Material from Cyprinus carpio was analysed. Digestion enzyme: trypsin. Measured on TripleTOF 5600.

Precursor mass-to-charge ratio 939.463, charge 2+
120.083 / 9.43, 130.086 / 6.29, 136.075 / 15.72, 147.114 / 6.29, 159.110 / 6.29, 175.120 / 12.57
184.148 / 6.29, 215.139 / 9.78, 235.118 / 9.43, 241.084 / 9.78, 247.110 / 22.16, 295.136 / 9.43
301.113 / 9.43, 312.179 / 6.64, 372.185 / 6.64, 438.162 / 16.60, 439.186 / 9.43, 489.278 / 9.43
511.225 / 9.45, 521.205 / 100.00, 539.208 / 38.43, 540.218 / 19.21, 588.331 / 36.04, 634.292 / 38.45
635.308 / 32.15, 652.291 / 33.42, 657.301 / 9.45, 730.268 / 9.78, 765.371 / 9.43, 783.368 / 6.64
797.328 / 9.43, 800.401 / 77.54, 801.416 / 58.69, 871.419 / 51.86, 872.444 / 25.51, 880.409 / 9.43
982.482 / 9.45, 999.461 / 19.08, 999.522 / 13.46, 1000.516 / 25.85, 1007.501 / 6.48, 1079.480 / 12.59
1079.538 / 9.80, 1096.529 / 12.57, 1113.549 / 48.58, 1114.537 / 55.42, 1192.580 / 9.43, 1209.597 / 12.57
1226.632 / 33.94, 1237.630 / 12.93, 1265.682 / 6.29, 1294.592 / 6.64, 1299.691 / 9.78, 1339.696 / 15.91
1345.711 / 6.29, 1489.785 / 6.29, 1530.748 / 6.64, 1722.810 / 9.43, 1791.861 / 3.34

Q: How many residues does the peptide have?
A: 15 residues.

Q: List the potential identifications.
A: [Gln->pyro-Glu]-QYYTLLNQAPDYLHR
Probability correct: 99%

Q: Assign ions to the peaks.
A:
m/z 136.08: immonium Y
m/z 175.12: y1
m/z 215.14: internal-TL
m/z 247.11: a2
m/z 312.18: y2
m/z 438.16: b3
m/z 521.21: b4-18
m/z 539.21: b4
m/z 588.33: y4
m/z 634.29: b5-18
m/z 652.29: b5
m/z 765.37: b6
m/z 783.37: y6-17
m/z 800.40: y6
m/z 982.48: y8-17
m/z 1007.50: b8
m/z 1096.53: y9-17
m/z 1113.55: y9
m/z 1209.60: y10-17
m/z 1226.63: y10
m/z 1339.70: y11

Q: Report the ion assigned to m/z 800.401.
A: The ion at m/z 800.401 is y6, corresponding to the last 6 residues (PDYLHR), charge 1+.

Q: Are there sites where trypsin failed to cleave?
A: None.

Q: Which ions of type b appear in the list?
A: b3, b4, b5, b6 and b8.

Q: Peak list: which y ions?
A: y1, y2, y4, y6, y9, y10 and y11.